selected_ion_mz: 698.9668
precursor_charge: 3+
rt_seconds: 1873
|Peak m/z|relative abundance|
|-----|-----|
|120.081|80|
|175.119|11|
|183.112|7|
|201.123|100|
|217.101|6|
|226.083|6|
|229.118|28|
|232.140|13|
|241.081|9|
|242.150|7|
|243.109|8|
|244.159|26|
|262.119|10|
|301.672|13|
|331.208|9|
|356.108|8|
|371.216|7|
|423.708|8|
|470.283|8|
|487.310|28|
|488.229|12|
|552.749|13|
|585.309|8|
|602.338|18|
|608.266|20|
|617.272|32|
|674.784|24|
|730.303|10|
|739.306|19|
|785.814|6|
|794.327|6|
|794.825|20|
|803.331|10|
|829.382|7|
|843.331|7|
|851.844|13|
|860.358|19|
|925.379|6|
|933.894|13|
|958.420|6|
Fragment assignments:
  175.119 y1 +R
  232.140 y2 +G
  487.310 y4 +VR
  244.159 y4(2+)
  602.338 y5 +D
  301.672 y5(2+)
  423.708 y7(2+) +ED
  488.229 y8(2+) +E
  552.749 y9(2+) +E
  617.272 y10(2+) +E
  674.784 y11(2+) +D
  739.306 y12(2+) +E
  803.331 y13(2+) +Q
  860.358 y14(2+) +N
  933.894 y15(2+) +F
  229.118 b2 +DL
  371.216 y3-NH3
  470.283 y4-NH3
  585.309 y5-NH3
  829.382 y7-NH3
  958.420 y8-NH3
  608.266 y10-H2O(2+)
  794.327 y13-H2O(2+)
  794.825 y13-NH3(2+)
  851.844 y14-NH3(2+)
  925.379 y15-NH3(2+)
  730.303 b6-NH3
  201.123 a2
  243.109 internal NQ
  262.119 internal FN
  120.081 immonium F
Candidate peptides:
1) DLFNQEDEEEEDDVRGR (99%)
Formula: C84H127N25O38; Precursor error: +0.6 ppm; Intensity explained: 90%; Bonds covered: 13 of 16

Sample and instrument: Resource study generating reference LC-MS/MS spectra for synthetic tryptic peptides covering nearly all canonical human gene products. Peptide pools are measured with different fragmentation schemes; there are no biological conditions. MS/MS fragmentation: HCD. The sample consists of synthetic peptides.